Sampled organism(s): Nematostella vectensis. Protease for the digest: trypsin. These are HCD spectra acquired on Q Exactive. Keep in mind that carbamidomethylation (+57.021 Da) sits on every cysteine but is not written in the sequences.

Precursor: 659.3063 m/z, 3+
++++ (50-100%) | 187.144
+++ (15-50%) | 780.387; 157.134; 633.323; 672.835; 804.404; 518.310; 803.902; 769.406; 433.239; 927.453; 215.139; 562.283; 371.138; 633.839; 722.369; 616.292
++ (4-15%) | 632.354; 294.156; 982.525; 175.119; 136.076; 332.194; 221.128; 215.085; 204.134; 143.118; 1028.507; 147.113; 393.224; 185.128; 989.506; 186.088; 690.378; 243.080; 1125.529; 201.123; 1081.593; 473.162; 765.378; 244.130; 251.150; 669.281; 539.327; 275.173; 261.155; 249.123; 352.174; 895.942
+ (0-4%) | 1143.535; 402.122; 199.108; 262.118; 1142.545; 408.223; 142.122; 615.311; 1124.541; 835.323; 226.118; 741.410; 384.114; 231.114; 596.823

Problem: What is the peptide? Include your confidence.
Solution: TIGGGDDAFNTFFAETGAGK [confident, 99%]

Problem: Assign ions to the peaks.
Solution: 147.11 (y1), 186.09 (GAG internal), 187.14 (a2), 204.13 (y2), 215.14 (b2), 221.13 (TF-CO internal), 231.11 (TF-H2O internal), 249.12 (TF internal), 262.12 (FN internal), 275.17 (y3), 332.19 (y4), 433.24 (y5), 562.28 (y6), 615.31 (y7-H2O), 616.29 (y7-NH3), 633.32 (y7), 669.28 (b8-H2O), 780.39 (y8), 927.45 (y9), 1028.51 (y10), 1124.54 (y11-H2O), 1125.53 (y11-NH3), 1142.55 (y11)

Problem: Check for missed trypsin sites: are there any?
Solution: No missed sites.

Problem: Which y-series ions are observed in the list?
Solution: y1, y2, y3, y4, y5, y6, y7, y8, y9, y10 and y11.